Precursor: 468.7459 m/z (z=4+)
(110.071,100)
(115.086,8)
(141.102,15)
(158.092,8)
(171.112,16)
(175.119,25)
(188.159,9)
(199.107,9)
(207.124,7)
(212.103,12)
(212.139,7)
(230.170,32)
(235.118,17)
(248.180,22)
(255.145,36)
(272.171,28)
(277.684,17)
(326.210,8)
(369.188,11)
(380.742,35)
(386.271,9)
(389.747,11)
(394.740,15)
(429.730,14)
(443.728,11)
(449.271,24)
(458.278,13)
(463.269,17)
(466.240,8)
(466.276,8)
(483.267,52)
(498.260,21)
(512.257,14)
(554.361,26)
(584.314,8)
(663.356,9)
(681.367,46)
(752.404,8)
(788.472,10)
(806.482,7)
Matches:
1. (tmt)-RVS(ph)PHHPAPTPNPR: 99%
Theoretical neutral mass: 1870.9519 Da
Precursor error: +1.4 ppm
Matched intensity: 74%
Cleavages seen: 9 of 13
Taxon: Homo sapiens
Neutral mass: 1870.954 Da
Specificity: one end was not made by the enzyme
Residues the ladder does not order: V2-H5, P11-N12
Fragment matches: 110.07 = Imm-H; 158.09 = y1-NH3; 171.11 = int PT-CO; 175.12 = y1; 199.11 = int PT; 207.12 = int PH-CO; 212.10 = int PN; 230.17 = whole tag; 235.12 = int PH; 255.15 = y2-NH3; 272.17 = y2; 277.68 = b3-H3PO4 2+; 326.21 = b4-H3PO4 2+; 369.19 = y3-NH3; 386.27 = b1; 394.74 = b5-H3PO4 2+; 443.73 = b5 2+; 463.27 = b6-H3PO4 2+; 466.24 = y4-NH3; 483.27 = y4; 512.26 = b6 2+; 554.36 = b3-H3PO4; 584.31 = y5; 663.36 = y6-H2O; 681.37 = y6; 752.40 = y7; 788.47 = b5-H3PO4

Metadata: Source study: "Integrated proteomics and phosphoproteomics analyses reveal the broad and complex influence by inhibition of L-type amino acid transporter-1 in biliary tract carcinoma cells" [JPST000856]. The sample was obtained from Homo sapiens. Cells treated with JPH203 for 1 day; proteins digested, TMT-labelled, phosphopeptides enriched by immobilized metal affinity chromatography (IMAC) or whole proteome analysed; fractionated; LC-MS/MS on Q Exactive with MS2-based TMT quantitation. Sample details: strain: KKU-213; material: biliary tract cancer cells; extract: IMAC phosphopeptide enrichment. Proteolytic enzyme: trypsin. Instrument: Q Exactive.